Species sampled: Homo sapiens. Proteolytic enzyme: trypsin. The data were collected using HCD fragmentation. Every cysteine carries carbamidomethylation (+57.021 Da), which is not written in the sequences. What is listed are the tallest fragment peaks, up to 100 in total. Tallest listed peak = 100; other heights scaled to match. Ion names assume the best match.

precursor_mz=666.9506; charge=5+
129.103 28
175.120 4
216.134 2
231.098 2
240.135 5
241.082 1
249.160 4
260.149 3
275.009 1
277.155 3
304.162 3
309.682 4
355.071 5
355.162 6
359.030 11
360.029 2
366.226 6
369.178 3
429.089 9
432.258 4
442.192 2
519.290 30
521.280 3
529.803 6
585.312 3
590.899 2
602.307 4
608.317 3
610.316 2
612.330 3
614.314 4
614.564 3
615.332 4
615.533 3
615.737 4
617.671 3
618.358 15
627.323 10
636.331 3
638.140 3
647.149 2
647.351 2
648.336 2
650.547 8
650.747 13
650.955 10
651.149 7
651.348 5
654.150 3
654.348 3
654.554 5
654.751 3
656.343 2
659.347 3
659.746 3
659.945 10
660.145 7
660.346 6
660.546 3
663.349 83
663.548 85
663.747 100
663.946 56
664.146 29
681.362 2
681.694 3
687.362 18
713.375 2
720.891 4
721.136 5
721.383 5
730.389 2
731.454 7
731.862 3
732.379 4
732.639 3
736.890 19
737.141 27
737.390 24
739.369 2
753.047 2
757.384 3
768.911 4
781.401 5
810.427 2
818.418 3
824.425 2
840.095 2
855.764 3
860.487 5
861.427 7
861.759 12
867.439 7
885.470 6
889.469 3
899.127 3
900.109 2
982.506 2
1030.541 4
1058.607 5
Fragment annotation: y1 175.120; y2 304.162; y3 432.258; y4 519.290; y4++ 260.149; y5 618.358; y5++ 309.682; y6 731.454; y6++ 366.226; y7 860.487; y9++ 529.803; y12++ 731.862; y13++ 781.401; y18++ 1030.541; y18+++ 687.362; y27^5 615.332; b7 757.384; b8 885.470; b11++ 636.331; b22+++ 824.425; b23+++ 867.439; y9-NH3++ 521.280; y10-NH3++ 585.312; b2-H2O 241.082; b3-H2O 369.178; b7-H2O 739.369; b11-H2O++ 627.323; b14-H2O++ 768.911; a2 231.098; precursor-CH4SO^5 654.150; precursor-H2O^5 663.349; precursor-NH3^5 663.548; y27^5 isotope 615.533; y27^5 2nd isotope 615.737; precursor-CH4SO^5 isotope 654.348; precursor-CH4SO^5 2nd isotope 654.554; precursor-CH4SO^5 3rd isotope 654.751; precursor-NH3^5 isotope 663.747; precursor-NH3^5 2nd isotope 663.946; precursor-NH3^5 3rd isotope 664.146
Candidate sequences:
- EEKPSVSKEEKPSVSKVEM[+15.9949]QPTELVSKER | 0.90
Mods: oxidation on M19; Formula: C141H240N38O52S; Intensity explained: 62%; Bonds covered: 14 of 28; Protein: Band 4.1-like protein 2 (EPB41L2, O43491)